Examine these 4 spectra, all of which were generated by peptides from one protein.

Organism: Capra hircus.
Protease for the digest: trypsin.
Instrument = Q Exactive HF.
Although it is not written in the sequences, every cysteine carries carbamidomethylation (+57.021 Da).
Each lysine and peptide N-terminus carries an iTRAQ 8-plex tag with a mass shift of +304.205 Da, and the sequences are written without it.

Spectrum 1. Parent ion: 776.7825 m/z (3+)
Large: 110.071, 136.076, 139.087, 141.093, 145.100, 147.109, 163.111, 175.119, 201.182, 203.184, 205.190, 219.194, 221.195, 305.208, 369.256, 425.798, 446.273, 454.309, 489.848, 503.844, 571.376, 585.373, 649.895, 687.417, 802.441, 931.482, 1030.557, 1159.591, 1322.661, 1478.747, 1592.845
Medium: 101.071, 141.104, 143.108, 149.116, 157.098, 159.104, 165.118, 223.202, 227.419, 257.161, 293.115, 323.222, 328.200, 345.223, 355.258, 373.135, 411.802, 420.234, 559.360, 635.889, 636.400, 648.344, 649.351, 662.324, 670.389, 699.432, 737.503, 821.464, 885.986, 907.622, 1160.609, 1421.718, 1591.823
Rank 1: KLGVYEVEDQITAVR
Estimated confidence: confident
Alternatives: none in contention
Marked peaks: 101.071 -> Imm-Q; 136.076 -> Imm-Y; 157.098 -> int(GV); 175.119 -> y1; 257.161 -> y2-NH3; 328.200 -> y3-NH3; 345.223 -> y3; 369.256 -> b1++; 373.135 -> int(EDQ); 425.798 -> b2++; 446.273 -> y4; 454.309 -> b3++; 503.844 -> b4++; 559.360 -> y5; 585.373 -> b5++; 649.895 -> b6++; 670.389 -> y6-NH3; 687.417 -> y6; 699.432 -> b7++; 737.503 -> b1; 802.441 -> y7; 821.464 -> b9++; 907.622 -> b3; 931.482 -> y8; 1030.557 -> y9; 1159.591 -> y10; 1322.661 -> y11; 1421.718 -> y12; 1478.747 -> y13; 1591.823 -> y14

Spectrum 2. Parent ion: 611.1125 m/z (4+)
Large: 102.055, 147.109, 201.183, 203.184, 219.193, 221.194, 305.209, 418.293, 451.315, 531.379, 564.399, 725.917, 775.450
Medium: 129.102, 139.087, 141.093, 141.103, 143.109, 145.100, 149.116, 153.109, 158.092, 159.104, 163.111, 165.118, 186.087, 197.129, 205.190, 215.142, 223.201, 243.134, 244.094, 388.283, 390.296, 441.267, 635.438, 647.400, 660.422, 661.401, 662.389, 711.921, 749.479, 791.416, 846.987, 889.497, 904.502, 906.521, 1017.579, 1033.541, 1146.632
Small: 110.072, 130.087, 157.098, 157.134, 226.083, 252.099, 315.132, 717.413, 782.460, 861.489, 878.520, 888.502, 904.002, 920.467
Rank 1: ILEDNKELENALK
Estimated confidence: confident
Alternatives: none in contention
Marked peaks: 102.055 -> Imm-E; 158.092 -> int(NA-CO); 186.087 -> int(NA); 226.083 -> int(EN-H2O); 243.134 -> int(LE); 244.094 -> int(EN); 305.209 -> cleaved tag; 315.132 -> int(ENA); 390.296 -> a1; 418.293 -> b1; 451.315 -> y1; 531.379 -> b2; 564.399 -> y2; 635.438 -> y3; 660.422 -> b3; 661.401 -> b6++; 717.413 -> b7-NH3++; 725.917 -> b7++; 749.479 -> y4; 775.450 -> b4; 782.460 -> b8++; 791.416 -> int(EDNK); 846.987 -> b9++; 861.489 -> y5-NH3; 878.520 -> y5; 889.497 -> b5; 904.002 -> b10++

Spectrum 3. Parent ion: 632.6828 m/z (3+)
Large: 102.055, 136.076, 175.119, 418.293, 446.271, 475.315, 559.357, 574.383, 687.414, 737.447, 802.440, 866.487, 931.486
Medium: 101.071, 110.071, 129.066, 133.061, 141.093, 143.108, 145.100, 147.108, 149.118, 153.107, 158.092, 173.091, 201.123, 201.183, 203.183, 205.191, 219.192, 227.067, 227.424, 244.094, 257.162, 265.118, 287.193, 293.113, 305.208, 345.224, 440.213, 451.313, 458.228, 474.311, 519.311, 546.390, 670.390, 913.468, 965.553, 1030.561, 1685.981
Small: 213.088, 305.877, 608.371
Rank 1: LGVYEVEDQITAVR
Estimated confidence: confident
Alternatives: none in contention
Marked peaks: 101.071 -> Imm-Q; 102.055 -> Imm-E; 136.076 -> Imm-Y; 158.092 -> y1-NH3; 173.091 -> int(TA); 175.119 -> y1; 244.094 -> int(DQ); 257.162 -> y2-NH3; 265.118 -> int(YE-CO); 293.113 -> int(YE); 345.224 -> y3; 418.293 -> b1; 446.271 -> y4; 475.315 -> b2; 546.390 -> a3; 559.357 -> y5; 574.383 -> b3; 670.390 -> y6-NH3; 687.414 -> y6; 737.447 -> b4; 802.440 -> y7; 866.487 -> b5; 913.468 -> y8-H2O; 931.486 -> y8; 965.553 -> b6; 1030.561 -> y9

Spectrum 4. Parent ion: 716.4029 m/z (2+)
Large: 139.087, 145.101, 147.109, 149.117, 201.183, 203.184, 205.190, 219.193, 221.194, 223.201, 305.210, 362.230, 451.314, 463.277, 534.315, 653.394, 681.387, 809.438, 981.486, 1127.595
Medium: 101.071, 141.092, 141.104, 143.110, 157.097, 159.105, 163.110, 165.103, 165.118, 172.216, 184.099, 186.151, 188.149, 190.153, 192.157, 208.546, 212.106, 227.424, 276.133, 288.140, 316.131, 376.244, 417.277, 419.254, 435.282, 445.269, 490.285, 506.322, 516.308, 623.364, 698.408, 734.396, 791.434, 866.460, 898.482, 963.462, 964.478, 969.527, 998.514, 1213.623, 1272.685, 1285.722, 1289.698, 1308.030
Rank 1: GTAFQGDK
Estimated confidence: confident
Alternatives: none in contention
Marked peaks: 101.071 -> Imm-Q; 305.210 -> cleaved tag; 362.230 -> b1; 435.282 -> a2; 445.269 -> b2-H2O; 451.314 -> y1; 463.277 -> b2; 506.322 -> a3; 516.308 -> b3-H2O; 534.315 -> b3; 623.364 -> y3; 681.387 -> b4; 734.396 -> y4-NH3; 791.434 -> b5-H2O; 809.438 -> b5; 866.460 -> b6; 898.482 -> y5; 969.527 -> y6; 981.486 -> b7

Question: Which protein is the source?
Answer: Fibroblast activation protein alpha (FAP, A0A8C2P1E3).

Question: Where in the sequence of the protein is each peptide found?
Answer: ILEDNKELENALK (492-504), GTAFQGDK (581-588), KLGVYEVEDQITAVR (596-610), LGVYEVEDQITAVR (597-610).

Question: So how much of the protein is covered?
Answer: 36 of 765 residues; coverage 5%.